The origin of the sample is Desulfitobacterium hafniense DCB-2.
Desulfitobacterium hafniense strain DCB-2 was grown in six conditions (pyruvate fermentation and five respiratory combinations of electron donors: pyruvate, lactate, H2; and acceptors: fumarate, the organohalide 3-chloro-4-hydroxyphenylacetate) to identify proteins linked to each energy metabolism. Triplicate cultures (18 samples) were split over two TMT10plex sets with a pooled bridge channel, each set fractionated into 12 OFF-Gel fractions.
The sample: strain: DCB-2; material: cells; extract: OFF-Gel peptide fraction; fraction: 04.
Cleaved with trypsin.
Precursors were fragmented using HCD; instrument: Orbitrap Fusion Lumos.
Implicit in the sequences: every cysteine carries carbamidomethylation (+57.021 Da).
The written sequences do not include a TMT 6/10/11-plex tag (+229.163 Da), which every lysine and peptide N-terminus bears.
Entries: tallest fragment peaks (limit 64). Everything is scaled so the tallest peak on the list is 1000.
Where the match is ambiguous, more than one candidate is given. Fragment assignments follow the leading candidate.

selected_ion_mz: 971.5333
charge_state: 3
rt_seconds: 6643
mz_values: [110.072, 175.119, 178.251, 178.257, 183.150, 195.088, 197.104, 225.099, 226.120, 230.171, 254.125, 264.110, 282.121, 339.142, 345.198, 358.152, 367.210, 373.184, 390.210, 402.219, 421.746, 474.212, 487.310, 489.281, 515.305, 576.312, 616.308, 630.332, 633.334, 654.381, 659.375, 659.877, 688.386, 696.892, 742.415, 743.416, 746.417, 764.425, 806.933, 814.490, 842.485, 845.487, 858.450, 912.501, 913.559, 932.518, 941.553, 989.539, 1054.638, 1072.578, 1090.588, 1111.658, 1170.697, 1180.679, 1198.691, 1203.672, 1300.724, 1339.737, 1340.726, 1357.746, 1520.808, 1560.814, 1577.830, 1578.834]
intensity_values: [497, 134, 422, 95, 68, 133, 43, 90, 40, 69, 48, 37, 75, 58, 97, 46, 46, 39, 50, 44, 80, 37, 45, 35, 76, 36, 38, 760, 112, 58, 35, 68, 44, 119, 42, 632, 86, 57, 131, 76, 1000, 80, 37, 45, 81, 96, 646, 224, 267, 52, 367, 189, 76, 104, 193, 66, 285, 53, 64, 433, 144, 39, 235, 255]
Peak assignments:
* 110.072 = imm(H)
* 175.119 = y1
* 195.088 = int HG
* 197.104 = int SH-CO
* 225.099 = int SH
* 230.171 = intact tag
* 264.110 = int GSH-H2O
* 282.121 = int GSH
* 339.142 = int GSHG
* 345.198 = b1
* 358.152 = int HGY
* 373.184 = y3-NH3
* 390.210 = y3
* 402.219 = b2
* 487.310 = a3
* 489.281 = y4
* 515.305 = b3
* 576.312 = y5
* 616.308 = y6-NH3
* 630.332 = b4
* 633.334 = y6
* 659.375 = b11-H2O^2+
* 696.892 = b12^2+
* 743.416 = b5
* 746.417 = y7
* 806.933 = b14^2+
* 814.490 = a6
* 842.485 = b6
* 845.487 = y8
* 913.559 = a7
* 932.518 = y9
* 941.553 = b7
* 989.539 = y10
* 1054.638 = b8
* 1072.578 = y11-H2O
* 1090.588 = y11
* 1111.658 = b9
* 1170.697 = a10
* 1180.679 = b10-H2O
* 1198.691 = b10
* 1203.672 = y12
* 1300.724 = y13
* 1339.737 = y14-H2O
* 1340.726 = y14-NH3
* 1357.746 = y14
* 1520.808 = y15
* 1560.814 = y16-NH3
* 1577.830 = y16
* 1578.834 = y16 isotope
What it could be:
1. DGIDLVVIGSHGYGPITGSVLGSVSQR 99%
Modifications: only the fixed ones; Molecular formula: C125[13C]4H211N34[15N]O41; Monoisotopic mass: 2911.5606 Da; Mass error: +6.0 ppm; Matched intensity: 88%; Bond coverage: 25 of 26; Observed mass: 2911.578 Da